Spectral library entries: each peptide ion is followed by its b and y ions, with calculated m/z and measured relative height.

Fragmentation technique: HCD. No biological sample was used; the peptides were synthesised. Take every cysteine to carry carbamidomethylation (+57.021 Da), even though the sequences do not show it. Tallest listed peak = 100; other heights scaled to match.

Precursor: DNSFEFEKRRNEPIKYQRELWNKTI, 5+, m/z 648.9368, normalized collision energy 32
132.102; 53 "y1" | 230.077; 83 "b2" | 233.150; 100 "y2" | 317.109; 9 "b3" | 361.245; 10 "y3" | 475.287; 2 "y4" | 530.301; 2 "y8^2+" | 563.654; 3 "y13^3+" |
594.330; 7 "y9^2+" | 675.862; 12 "y10^2+" | 739.909; 11 "y11^2+" | 776.861; 5 "b12^2+" | 844.978; 5 "y13^2+" | 922.796; 7 "b21^3+" | 960.811; 6 "b22^3+"

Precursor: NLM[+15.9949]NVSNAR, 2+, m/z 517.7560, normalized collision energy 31
175.119; 9 "y1" | 228.134; 20 "b2" | 246.156; 10 "y2" | 360.199; 10 "y3" | 375.170; 21 "b3" | 404.193; 14 "y7^2+" | 447.231; 82 "y4" | 460.735; 26 "y8^2+" |
489.213; 4 "b4" | 546.299; 33 "y5" | 588.281; 4 "b5" | 660.342; 100 "y6" | 807.378; 83 "y7"

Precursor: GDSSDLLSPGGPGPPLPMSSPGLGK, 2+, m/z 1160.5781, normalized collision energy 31
147.113; 6 "y1" | 204.134; 16 "y2" | 317.218; 7 "y3" | 462.147; 7 "b5" | 471.293; 83 "y5" | 558.325; 20 "y6" | 575.231; 23 "b6" | 590.823; 9 "y12^2+" |
645.357; 22 "y7" | 688.315; 8 "b7" | 773.408; 26 "y17^2+" | 775.347; 21 "b8" | 816.924; 9 "y18^2+" | 873.450; 100 "y9" | 873.466; 100 "y19^2+" | 929.421; 6 "b10" |
986.443; 10 "b11" | 1083.587; 13 "y11" | 1140.517; 6 "b13" | 1180.639; 42 "y12" | 1334.714; 33 "y14" | 1391.735; 16 "y15" | 1447.706; 11 "b16" | 1448.757; 18 "y16" |
1545.809; 96 "y17" | 1632.841; 17 "y18"

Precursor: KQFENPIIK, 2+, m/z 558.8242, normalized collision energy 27
147.113; 29 "y1" | 257.161; 7 "b2" | 260.197; 32 "y2" | 372.687; 14 "b6^2+" | 404.229; 4 "b3" | 429.229; 6 "b7^2+" | 470.334; 16 "y4" | 485.771; 22 "b8^2+" |
494.777; 8 "y8^2+" | 533.272; 5 "b4" | 584.377; 12 "y5" | 647.315; 35 "b5" | 713.419; 13 "y6" | 857.452; 50 "b7" | 860.488; 100 "y7" | 970.536; 34 "b8" |
988.546; 71 "y8"

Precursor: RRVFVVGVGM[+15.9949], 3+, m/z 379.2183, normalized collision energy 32
157.108; 4 "b2^2+" | 166.053; 38 "y1" | 206.643; 1 "b3^2+" | 223.075; 21 "y2" | 280.177; 9 "b4^2+" | 313.210; 1 "b2" | 329.711; 13 "b5^2+" | 379.245; 14 "b6^2+" |
407.756; 100 "b7^2+" | 457.290; 12 "b8^2+" | 485.801; 16 "b9^2+" | 559.346; 2 "b4" | 658.415; 7 "b5" | 757.483; 3 "b6" | 814.505; 25 "b7"

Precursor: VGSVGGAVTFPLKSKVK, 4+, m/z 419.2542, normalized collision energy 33
147.113; 15 "y1" | 157.097; 9 "b2" | 244.129; 7 "b3" | 246.181; 8 "y2" | 267.185; 1 "y7^3+" | 295.205; 1 "y5^2+" | 316.208; 1 "y8^3+" | 343.198; 4 "b4" |
351.747; 2 "y6^2+" | 374.276; 3 "y3" | 400.274; 100 "y7^2+" | 457.241; 5 "b6" | 461.308; 17 "y4" | 473.808; 27 "y8^2+" | 524.332; 28 "y9^2+" | 528.278; 6 "b7" |
573.866; 16 "y10^2+" | 589.403; 21 "y5" | 609.384; 2 "y11^2+" | 627.346; 1 "b8" | 637.895; 3 "y12^2+" | 666.406; 9 "y13^2+" | 702.487; 13 "y6" | 715.940; 1 "y14^2+" |
799.540; 67 "y7" | 946.608; 7 "y8" | 1047.656; 6 "y9" | 1146.724; 1 "y10"

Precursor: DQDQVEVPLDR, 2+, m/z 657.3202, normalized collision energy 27
175.119; 8 "y1" | 244.093; 48 "b2" | 290.146; 3 "y2" | 300.179; 1 "y5^2+" | 359.120; 19 "b3" | 403.230; 2 "y3" | 414.235; 1 "y7^2+" | 478.264; 1 "y8^2+" |
487.178; 25 "b4" | 500.283; 100 "y4" | 535.777; 1 "y9^2+" | 586.247; 18 "b5" | 599.351; 27 "y5" | 599.807; 1 "y10^2+" | 715.289; 8 "b6" | 728.394; 65 "y6" |
814.358; 6 "b7" | 827.462; 31 "y7" | 955.521; 9 "y8" | 1070.548; 21 "y9"

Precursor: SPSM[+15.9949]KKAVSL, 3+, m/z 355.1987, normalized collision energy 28
132.102; 100 "y1" | 185.092; 51 "b2" | 219.134; 52 "y2" | 272.124; 7 "b3" | 338.178; 6 "b6^2+" | 373.697; 26 "b7^2+" | 389.239; 3 "y4" | 396.736; 3 "y7^2+" |
419.159; 3 "b4" | 423.231; 31 "b8^2+" | 440.252; 7 "y8^2+" | 466.747; 2 "b9^2+" | 488.778; 10 "y9^2+" | 517.334; 6 "y5" | 547.254; 4 "b5" | 645.429; 7 "y6" |
675.349; 4 "b6" | 746.387; 7 "b7" | 845.455; 3 "b8" | 879.497; 4 "y8"

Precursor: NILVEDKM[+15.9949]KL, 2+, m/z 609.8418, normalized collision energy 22
132.102; 1 "y1" | 228.134; 100 "b2" | 260.197; 10 "y2" | 341.218; 69 "b3" | 407.232; 10 "y3" | 439.736; 4 "y7^2+" | 440.287; 29 "b4" | 496.278; 97 "y8^2+" |
535.327; 27 "y4" | 544.294; 52 "b9^2+" | 552.820; 13 "y9^2+" | 569.329; 14 "b5" | 650.354; 16 "y5" | 684.356; 15 "b6" | 779.397; 41 "y6" | 812.451; 4 "b7" |
878.465; 58 "y7" | 959.487; 10 "b8" | 991.549; 76 "y8" | 1087.582; 1 "b9"

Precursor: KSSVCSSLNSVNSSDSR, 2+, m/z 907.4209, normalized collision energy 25
175.119; 5 "y1" | 216.134; 8 "b2" | 262.151; 100 "y2" | 303.166; 5 "b3" | 402.235; 19 "b4" | 464.210; 5 "y4" | 551.242; 11 "y5" | 562.265; 10 "b5" |
649.297; 6 "b6" | 665.285; 25 "y6" | 736.329; 7 "b7" | 764.353; 9 "y7" | 843.373; 11 "y16^2+" | 849.413; 14 "b8" | 851.385; 18 "y8" | 963.456; 5 "b9" |
965.428; 24 "y9" | 1050.488; 6 "b10" | 1078.512; 14 "y10" | 1149.557; 10 "b11" | 1165.544; 24 "y11" | 1252.576; 22 "y12" | 1412.607; 35 "y13" | 1511.675; 5 "y14" |
1552.691; 34 "b15" | 1598.708; 8 "y15" | 1685.740; 11 "y16"